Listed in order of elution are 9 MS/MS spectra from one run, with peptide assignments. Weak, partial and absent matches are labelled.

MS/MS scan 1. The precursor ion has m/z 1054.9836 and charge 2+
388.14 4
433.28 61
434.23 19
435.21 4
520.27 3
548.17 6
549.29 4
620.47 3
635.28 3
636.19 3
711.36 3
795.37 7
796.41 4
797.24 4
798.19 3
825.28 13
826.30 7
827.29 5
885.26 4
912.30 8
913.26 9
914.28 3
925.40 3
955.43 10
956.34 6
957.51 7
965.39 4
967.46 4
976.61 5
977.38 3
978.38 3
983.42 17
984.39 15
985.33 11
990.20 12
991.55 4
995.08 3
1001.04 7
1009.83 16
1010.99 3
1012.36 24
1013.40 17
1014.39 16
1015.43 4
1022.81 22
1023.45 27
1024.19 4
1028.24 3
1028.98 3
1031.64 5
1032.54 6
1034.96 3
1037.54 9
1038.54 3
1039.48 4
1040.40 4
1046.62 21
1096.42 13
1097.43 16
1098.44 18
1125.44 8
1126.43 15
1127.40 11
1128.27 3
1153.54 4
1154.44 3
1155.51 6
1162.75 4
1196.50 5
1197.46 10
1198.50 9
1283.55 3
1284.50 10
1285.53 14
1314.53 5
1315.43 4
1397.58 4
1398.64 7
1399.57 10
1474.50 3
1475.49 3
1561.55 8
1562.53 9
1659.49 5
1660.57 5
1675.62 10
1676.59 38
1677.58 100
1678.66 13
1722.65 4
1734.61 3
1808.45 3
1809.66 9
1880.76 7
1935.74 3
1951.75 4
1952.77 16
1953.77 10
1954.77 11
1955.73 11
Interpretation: (tmt)-ASC(cam)YN(deam)SALGC(cam)C(cam)SDGK(tmt) [0.65] / (tmt)-ASC(cam)YNSALGC(cam)C(cam)SDGK(tmt) selected as M+1 [0.05] / none of these [0.30]
Labelled peaks (top candidate):
| m/z | ion |
|---|---|
| 388.14 | b2 |
| 433.28 | y2 |
| 434.23 | y2 M+1 |
| 520.27 | a3 |
| 635.28 | y4 |
| 711.36 | b4 |
| 795.37 | y5 |
| 826.30 | b5 |
| 885.26 | a6 |
| 913.26 | b6 |
| 914.28 | b6 M+1 |
| 955.43 | y6 |
| 967.46 | b7-NH3 |
| 984.39 | b7 |
| 985.33 | b7 M+1 |
| 1012.36 | y7 |
| 1013.40 | y7 M+1 |
| 1097.43 | b8 |
| 1125.44 | y8 |
| 1154.44 | b9 |
| 1196.50 | y9 |
| 1283.55 | y10 |
| 1314.53 | b10 |
| 1315.43 | b10 M+1 |
| 1398.64 | y11 |
| 1474.50 | b11 |
| 1475.49 | b11 M+1 |
| 1561.55 | b12 or y12 |
| 1659.49 | b13-NH3 |
| 1660.57 | b13-NH3 M+1 |
| 1676.59 | b13 |

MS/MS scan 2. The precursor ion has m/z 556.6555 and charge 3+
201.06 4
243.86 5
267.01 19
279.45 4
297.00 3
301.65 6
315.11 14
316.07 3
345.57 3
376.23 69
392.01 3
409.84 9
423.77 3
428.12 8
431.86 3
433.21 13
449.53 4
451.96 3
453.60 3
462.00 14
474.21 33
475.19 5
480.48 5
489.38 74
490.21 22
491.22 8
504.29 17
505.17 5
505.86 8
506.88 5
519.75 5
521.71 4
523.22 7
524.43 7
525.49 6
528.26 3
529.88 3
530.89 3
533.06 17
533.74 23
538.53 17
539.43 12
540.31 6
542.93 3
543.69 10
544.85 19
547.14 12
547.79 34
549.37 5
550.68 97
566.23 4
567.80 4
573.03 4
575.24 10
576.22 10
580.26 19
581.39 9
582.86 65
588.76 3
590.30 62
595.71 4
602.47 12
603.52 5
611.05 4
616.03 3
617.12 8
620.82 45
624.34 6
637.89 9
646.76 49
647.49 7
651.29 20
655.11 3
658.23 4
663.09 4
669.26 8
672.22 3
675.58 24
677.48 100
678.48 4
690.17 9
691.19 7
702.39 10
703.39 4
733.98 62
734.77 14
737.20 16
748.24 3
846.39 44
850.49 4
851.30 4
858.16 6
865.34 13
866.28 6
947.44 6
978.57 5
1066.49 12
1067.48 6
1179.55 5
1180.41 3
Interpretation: (tmt)-DPLFYLDAQK(tmt) [0.75] / none of these [0.25]
Labelled peaks:
| m/z | ion |
|---|---|
| 376.23 | y1 |
| 433.21 | b5 2+ |
| 504.29 | y2 |
| 505.17 | y2 M+1 |
| 538.53 | b7-H2O 2+ |
| 547.14 | b7 2+ |
| 550.68 | precursor-H2O 3+ |
| 575.24 | y3 |
| 582.86 | b8 2+ |
| 637.89 | b9-H2O 2+ |
| 646.76 | b9 2+ |
| 690.17 | y4 |
| 702.39 | b4 |
| 703.39 | b4 M+1 |
| 865.34 | b5 |
| 866.28 | b5 M+1 |
| 978.57 | b6 |

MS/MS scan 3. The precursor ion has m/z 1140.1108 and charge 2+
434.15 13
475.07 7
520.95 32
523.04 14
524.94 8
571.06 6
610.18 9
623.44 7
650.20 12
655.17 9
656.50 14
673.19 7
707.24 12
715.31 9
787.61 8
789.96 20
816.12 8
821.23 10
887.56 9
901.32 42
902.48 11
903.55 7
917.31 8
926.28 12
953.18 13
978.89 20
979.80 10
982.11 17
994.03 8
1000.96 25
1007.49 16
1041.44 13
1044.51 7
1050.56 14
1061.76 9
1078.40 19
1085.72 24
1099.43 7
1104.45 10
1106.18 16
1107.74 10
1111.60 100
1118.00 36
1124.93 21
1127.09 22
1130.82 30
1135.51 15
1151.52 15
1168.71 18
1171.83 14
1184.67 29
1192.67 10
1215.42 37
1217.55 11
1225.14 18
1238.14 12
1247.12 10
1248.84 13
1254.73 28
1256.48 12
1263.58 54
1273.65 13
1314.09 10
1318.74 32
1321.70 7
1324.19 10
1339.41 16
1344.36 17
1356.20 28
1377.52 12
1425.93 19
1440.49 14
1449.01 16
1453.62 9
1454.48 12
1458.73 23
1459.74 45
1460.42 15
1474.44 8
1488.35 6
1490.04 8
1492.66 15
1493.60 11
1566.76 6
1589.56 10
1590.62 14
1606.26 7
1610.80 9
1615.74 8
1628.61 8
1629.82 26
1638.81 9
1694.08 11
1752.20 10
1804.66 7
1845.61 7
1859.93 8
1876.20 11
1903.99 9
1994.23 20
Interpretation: (tmt)-GFSEGLWEIEN(deam)NPTVK(tmt) [0.80] / (tmt)-GFSEGLWEIENNPTVK(tmt) selected as M+1 [0.05]
From protein: Hepatoma-derived growth factor (HDGF, P51858); Protein positions: 81-96; Protein's organism: Homo sapiens
Labelled peaks (top candidate):
| m/z | ion |
|---|---|
| 434.15 | b2 |
| 475.07 | y2 |
| 520.95 | b3 |
| 650.20 | b4 |
| 673.19 | y4 |
| 707.24 | b5 |
| 787.61 | y5 |
| 1130.82 | precursor-H2O 2+ |
| 1135.51 | b8 |
| 1273.65 | y9 |
| 1377.52 | b10 |
| 1459.74 | y10 |
| 1492.66 | b11 |
| 1493.60 | b11 M+1 |
| 1629.82 | y12 |
| 1804.66 | b14 |
| 1903.99 | b15 |

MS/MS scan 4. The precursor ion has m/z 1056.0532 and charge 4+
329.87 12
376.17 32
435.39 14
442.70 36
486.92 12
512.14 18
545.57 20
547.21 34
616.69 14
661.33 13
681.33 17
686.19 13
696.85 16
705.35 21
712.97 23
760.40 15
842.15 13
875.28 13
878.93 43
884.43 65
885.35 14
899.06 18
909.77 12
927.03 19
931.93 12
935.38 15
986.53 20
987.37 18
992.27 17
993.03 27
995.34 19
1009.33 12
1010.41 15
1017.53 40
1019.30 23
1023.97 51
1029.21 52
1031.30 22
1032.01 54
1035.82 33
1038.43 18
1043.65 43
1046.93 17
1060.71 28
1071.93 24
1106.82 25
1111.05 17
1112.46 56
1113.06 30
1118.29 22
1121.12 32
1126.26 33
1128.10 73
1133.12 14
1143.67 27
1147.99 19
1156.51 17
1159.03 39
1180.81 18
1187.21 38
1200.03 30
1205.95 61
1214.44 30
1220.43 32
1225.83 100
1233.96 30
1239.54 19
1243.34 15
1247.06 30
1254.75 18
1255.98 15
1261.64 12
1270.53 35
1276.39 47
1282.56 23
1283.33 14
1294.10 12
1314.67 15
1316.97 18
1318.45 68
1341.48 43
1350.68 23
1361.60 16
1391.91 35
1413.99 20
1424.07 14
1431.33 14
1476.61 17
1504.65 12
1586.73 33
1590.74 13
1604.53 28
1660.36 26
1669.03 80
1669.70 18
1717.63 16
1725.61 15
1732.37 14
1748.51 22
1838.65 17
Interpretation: (tmt)-K(tmt)PPVPLDWAEVQSQGEETNASDQ(deam)QNEPQLGLK(tmt) [0.30] / (tmt)-K(tmt)PPVPLDWAEVQSQGEETNASDQQ(deam)NEPQLGLK(tmt) [0.30] / (tmt)-K(tmt)PPVPLDWAEVQSQGEETNASDQQN(deam)EPQLGLK(tmt) [0.15] / (tmt)-K(tmt)PPVPLDWAEVQSQGEETN(deam)ASDQQNEPQLGLK(tmt) [0.05] / none of these [0.20]
From protein: SUMO-activating enzyme subunit 2 (UBA2, Q9UBT2); Protein positions: 277-308; Protein's organism: Homo sapiens
Labelled peaks (top candidate):
| m/z | ion |
|---|---|
| 376.17 | y1 |
| 442.70 | y6 2+ |
| 884.43 | y6 |
| 885.35 | y6 M+1 |
| 1017.53 | b14 2+ |
| 1111.05 | b16 2+ |
| 1159.03 | y19 2+ |
| 1205.95 | b7 |
| 1225.83 | b18 2+ |
| 1282.56 | b19 2+ |
| 1318.45 | b20 2+ |
| 1361.60 | b21 2+ |
| 1391.91 | b8 |
| 1586.73 | y12 |
| 1660.36 | b26-H2O 2+ |
| 1669.70 | b26 2+ |
| 1838.65 | b29 2+ |

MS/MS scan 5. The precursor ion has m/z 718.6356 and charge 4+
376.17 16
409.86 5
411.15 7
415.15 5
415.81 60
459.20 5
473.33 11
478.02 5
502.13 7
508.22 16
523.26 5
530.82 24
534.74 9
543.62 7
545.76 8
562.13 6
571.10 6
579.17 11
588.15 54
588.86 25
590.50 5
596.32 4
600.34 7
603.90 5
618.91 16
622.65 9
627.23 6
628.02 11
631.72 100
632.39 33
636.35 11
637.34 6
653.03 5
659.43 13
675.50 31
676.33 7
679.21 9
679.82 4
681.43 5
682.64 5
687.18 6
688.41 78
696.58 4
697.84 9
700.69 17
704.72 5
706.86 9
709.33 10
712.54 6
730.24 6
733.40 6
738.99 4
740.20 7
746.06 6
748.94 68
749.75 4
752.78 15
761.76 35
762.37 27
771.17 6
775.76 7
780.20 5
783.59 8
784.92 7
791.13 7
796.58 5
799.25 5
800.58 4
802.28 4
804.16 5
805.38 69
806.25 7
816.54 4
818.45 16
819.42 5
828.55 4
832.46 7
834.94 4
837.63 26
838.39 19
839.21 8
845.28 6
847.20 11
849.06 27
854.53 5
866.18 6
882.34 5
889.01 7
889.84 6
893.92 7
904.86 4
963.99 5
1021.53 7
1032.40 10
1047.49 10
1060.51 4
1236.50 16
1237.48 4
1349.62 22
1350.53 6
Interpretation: IPEAPAGPPSDFGLFLSDDDPK(tmt)K(tmt) [0.99]
Theoretical neutral mass: 2870.5108 Da; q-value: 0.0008; From protein: Talin-1 (TLN1, Q9Y490); Protein positions: 36-58; Protein's organism: Homo sapiens
Labelled peaks:
| m/z | ion |
|---|---|
| 376.17 | y1 |
| 411.15 | b4 |
| 415.81 | y3 2+ or b9 2+ |
| 473.33 | y4 2+ |
| 508.22 | b5 |
| 530.82 | y5 2+ |
| 579.17 | b6 |
| 588.15 | y6 2+ |
| 618.91 | b13 2+ |
| 631.72 | y7 2+ |
| 636.35 | b7 |
| 675.50 | b14 2+ |
| 688.41 | y8 2+ |
| 748.94 | b15 2+ |
| 761.76 | y9 2+ |
| 805.38 | b16 2+ |
| 818.45 | y10 2+ |
| 847.20 | y11 2+ |
| 849.06 | b17 2+ |
| 1032.40 | b11 |
| 1060.51 | y5 |
| 1236.50 | b13 |
| 1237.48 | b13 M+1 |
| 1349.62 | b14 |
| 1350.53 | b14 M+1 |

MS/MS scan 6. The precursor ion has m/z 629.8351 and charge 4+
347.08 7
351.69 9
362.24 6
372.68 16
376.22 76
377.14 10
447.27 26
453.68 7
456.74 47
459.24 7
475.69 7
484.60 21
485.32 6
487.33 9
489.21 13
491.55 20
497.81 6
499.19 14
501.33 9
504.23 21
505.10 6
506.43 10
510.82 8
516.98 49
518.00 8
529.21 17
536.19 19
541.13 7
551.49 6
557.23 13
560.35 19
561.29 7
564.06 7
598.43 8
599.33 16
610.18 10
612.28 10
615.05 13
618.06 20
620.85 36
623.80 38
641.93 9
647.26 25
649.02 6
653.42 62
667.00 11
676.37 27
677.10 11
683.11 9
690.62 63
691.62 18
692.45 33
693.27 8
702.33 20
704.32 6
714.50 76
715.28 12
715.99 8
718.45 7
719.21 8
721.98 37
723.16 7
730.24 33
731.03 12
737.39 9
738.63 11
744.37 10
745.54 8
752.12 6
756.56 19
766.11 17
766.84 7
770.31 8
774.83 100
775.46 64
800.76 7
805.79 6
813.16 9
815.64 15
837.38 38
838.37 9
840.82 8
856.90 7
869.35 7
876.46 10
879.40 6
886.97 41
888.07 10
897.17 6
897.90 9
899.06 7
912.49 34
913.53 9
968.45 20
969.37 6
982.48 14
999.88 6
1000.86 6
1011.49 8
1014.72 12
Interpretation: HFPDILNMPSELQHLPEAAK(tmt) [0.99]
Theoretical neutral mass: 2515.3096 Da; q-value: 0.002; From protein: Disheveled-associated activator of morphogenesis 2 (DAAM2, Q86T65); Protein positions: 852-871; Protein's organism: Homo sapiens
Labelled peaks:
| m/z | ion |
|---|---|
| 362.24 | b6 2+ |
| 376.22 | y1 |
| 377.14 | y1 M+1 |
| 447.27 | y2 |
| 501.33 | y3-NH3 |
| 516.98 | y12 3+ |
| 610.18 | b5 |
| 647.26 | y4 |
| 683.11 | y10 2+ |
| 690.62 | b18 3+ |
| 714.50 | b19 3+ |
| 744.37 | y5 |
| 774.83 | y12 2+ |
| 837.38 | b7 |
| 838.37 | b7 M+1 |
| 886.97 | b15 2+ |
| 897.90 | y14 2+ |
| 968.45 | b8 |
| 969.37 | b8 M+1 |

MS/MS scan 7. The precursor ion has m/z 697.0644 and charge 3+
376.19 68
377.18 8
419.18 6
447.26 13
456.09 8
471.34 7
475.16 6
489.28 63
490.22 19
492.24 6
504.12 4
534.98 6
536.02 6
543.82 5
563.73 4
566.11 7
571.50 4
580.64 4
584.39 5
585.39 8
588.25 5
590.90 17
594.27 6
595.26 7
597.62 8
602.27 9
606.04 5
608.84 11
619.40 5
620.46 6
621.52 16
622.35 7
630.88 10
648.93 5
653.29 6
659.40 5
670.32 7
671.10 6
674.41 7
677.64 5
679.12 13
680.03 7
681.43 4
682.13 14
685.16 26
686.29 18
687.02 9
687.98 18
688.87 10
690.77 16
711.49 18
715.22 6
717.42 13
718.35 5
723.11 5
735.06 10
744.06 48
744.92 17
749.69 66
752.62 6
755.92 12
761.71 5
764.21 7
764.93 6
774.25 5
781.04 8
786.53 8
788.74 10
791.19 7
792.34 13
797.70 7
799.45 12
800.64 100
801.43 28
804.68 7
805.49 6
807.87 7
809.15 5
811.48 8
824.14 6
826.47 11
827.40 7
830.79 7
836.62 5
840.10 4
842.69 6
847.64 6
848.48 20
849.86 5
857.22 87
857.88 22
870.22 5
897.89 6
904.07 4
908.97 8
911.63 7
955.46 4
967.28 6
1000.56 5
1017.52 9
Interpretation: (tmt)-ILELQQNGDMDILK(tmt) selected as M+1 [0.90] / (tmt)-ILELQQN(deam)GDMDILK(tmt) [0.05]
Theoretical neutral mass: 2087.1702 Da; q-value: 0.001; From protein: Glutamate receptor ionotropic, delta-2 (GRID2, O43424); Protein positions: 788-801; Protein's organism: Homo sapiens
Labelled peaks (top candidate):
| m/z | ion |
|---|---|
| 376.19 | y1 |
| 377.18 | y1 M+1 |
| 489.28 | y2 |
| 490.22 | y2 M+1 |
| 602.27 | y3 |
| 690.77 | precursor-H2O 3+ |
| 717.42 | y4 |
| 718.35 | y4 M+1 |
| 735.06 | b11-H2O 2+ |
| 744.06 | b11 2+ |
| 800.64 | b12 2+ |
| 826.47 | b5 |
| 827.40 | b5 M+1 |
| 848.48 | y5 |
| 857.22 | b13 2+ |

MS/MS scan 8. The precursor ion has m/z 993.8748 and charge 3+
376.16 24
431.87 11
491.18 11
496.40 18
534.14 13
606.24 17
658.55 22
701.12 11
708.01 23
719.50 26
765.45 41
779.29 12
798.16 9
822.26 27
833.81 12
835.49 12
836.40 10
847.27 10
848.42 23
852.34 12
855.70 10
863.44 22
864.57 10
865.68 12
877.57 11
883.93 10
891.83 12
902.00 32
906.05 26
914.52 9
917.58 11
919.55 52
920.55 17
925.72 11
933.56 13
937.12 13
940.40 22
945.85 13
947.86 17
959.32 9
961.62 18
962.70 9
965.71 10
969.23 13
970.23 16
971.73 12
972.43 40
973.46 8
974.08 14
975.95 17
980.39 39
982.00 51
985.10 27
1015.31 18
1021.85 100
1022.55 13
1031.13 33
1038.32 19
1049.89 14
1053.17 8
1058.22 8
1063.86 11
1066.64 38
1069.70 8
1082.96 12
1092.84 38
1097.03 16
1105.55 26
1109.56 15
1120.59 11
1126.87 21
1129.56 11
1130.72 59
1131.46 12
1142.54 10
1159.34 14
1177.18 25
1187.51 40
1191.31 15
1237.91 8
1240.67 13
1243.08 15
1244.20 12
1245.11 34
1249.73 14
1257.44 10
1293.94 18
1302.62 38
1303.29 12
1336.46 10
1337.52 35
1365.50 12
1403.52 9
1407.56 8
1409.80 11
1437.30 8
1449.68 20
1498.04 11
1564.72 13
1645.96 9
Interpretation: (tmt)-IVNGHLQPNLVDLC(cam)ASVAELDDK(tmt) selected as M+1 [0.75] / (tmt)-IVN(deam)GHLQPNLVDLC(cam)ASVAELDDK(tmt) [0.10] / none of these [0.15]
From protein: Nuclear pore complex protein Nup93 (NUP93, Q8N1F7); Protein positions: 196-218; Protein's organism: Homo sapiens
Labelled peaks (top candidate):
| m/z | ion |
|---|---|
| 376.16 | y1 |
| 491.18 | y2 |
| 496.40 | b7 2+ |
| 606.24 | y3 |
| 658.55 | b10 2+ |
| 708.01 | b11 2+ |
| 719.50 | y4 |
| 765.45 | b12 2+ |
| 822.26 | b13 2+ |
| 848.42 | y5 |
| 863.44 | b6 |
| 864.57 | b6 M+1 |
| 902.00 | b14 2+ |
| 919.55 | y6 |
| 920.55 | y6 M+1 |
| 1105.55 | y8 |
| 1130.72 | b19 2+ |
| 1187.51 | b20 2+ |
| 1245.11 | b21 2+ |
| 1302.62 | b22 2+ |
| 1336.46 | y10 |
| 1449.68 | y11 |
| 1564.72 | y12 |

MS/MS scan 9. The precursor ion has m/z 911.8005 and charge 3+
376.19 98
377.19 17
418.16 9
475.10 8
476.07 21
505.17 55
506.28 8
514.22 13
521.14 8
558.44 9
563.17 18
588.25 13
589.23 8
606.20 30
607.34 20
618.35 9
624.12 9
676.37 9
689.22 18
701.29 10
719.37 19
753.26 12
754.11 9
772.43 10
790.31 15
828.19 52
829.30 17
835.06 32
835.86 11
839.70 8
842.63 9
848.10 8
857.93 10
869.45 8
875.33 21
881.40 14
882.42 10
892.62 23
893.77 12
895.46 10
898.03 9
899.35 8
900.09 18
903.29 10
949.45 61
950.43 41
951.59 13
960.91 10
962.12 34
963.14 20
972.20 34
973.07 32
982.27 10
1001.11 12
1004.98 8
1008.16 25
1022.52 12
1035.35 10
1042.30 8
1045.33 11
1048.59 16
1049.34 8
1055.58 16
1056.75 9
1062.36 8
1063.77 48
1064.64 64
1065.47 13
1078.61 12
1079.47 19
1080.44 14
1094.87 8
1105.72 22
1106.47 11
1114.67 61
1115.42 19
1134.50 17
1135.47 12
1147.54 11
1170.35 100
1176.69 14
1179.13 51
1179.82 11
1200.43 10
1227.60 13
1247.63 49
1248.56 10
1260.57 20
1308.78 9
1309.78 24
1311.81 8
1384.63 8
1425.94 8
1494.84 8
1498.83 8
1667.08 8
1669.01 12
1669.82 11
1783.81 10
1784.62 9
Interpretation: (tmt)-QLQEFSTAIEEYN(deam)C(cam)ALTEK(tmt) [0.45] / (tmt)-QLQEFSTAIEEYNC(cam)ALTEK(tmt) selected as M+1 [0.45]
From protein: Centromere/kinetochore protein zw10 homolog (ZW10, O43264); Protein positions: 111-129; Protein's organism: Homo sapiens
Labelled peaks (top candidate):
| m/z | ion |
|---|---|
| 376.19 | y1 |
| 377.19 | y1 M+1 |
| 505.17 | y2 |
| 506.28 | y2 M+1 |
| 588.25 | y3-H2O |
| 606.20 | y3 |
| 624.12 | b9 2+ |
| 689.22 | b10 2+ |
| 701.29 | y4-H2O |
| 719.37 | y4 |
| 753.26 | b11 2+ |
| 772.43 | y5-H2O |
| 790.31 | y5 |
| 835.06 | b12 2+ |
| 875.33 | b5 |
| 892.62 | b13 2+ |
| 972.20 | b14 2+ |
| 1008.16 | b15 2+ |
| 1055.58 | b16-H2O 2+ |
| 1064.64 | b16 2+ |
| 1114.67 | b17 2+ |
| 1134.50 | b8 |
| 1135.47 | b8 M+1 |
| 1170.35 | b18-H2O 2+ |
| 1247.63 | b9 |
| 1248.56 | b9 M+1 |
| 1783.81 | b13 |
| 1784.62 | b13 M+1 |

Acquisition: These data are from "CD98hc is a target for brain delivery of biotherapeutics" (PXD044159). The sample analysed here came from Homo sapiens. Digestion of the proteins employed trypsin. Acquisition: CID on Orbitrap Fusion. The fragment scans are low resolution (about ±0.5 m/z).